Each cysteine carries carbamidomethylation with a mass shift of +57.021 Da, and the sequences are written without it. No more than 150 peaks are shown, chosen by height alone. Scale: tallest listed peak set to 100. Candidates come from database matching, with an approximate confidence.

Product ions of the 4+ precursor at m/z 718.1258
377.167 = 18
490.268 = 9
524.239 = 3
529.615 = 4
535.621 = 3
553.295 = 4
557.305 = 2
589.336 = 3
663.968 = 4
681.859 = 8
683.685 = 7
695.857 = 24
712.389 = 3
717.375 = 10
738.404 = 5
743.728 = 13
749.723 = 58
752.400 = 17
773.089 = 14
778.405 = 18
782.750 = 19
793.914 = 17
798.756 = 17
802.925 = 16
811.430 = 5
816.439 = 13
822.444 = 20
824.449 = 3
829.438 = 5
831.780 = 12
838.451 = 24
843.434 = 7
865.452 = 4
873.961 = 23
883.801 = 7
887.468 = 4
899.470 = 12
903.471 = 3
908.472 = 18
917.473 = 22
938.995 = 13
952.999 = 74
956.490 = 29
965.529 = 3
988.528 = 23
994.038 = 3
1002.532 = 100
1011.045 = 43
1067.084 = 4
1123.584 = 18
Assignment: ERETLRNTLNYLTAASAVKDVFPSSS
ID confidence: 99%
Chemical formula: C124H201N35O43; Calculated mass: 2868.4618 Da; Explained intensity: 63%; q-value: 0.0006; Order taken from the database: E1-N7, T8-L9, N10-Y11, K19-D20, P23-S26
Fragment ions:
m/z 377.167: y4
m/z 524.239: y5
m/z 1123.584: y11
m/z 899.470: b7
m/z 557.305: b9++
m/z 695.857: b11++
m/z 752.400: b12++
m/z 802.925: b13++
m/z 535.621: b13+++
m/z 838.451: b14++
m/z 873.961: b15++
m/z 917.473: b16++
m/z 952.999: b17++
m/z 1002.532: b18++
m/z 749.723: b20+++
m/z 782.750: b21+++
m/z 831.780: b22+++
m/z 793.914: b13-H2O++
m/z 829.438: b14-H2O++
m/z 865.452: b15-NH3++
m/z 908.472: b16-H2O++
m/z 490.268: internal KDVF

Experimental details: The sample under study is from Arabidopsis thaliana. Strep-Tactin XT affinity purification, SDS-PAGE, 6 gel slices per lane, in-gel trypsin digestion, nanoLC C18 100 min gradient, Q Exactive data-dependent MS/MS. Conditions of this sample: material: rosette leaf, StrepTactin affinity eluate. Peptides were generated by digestion with trypsin. Mass spectrometer: Q Exactive.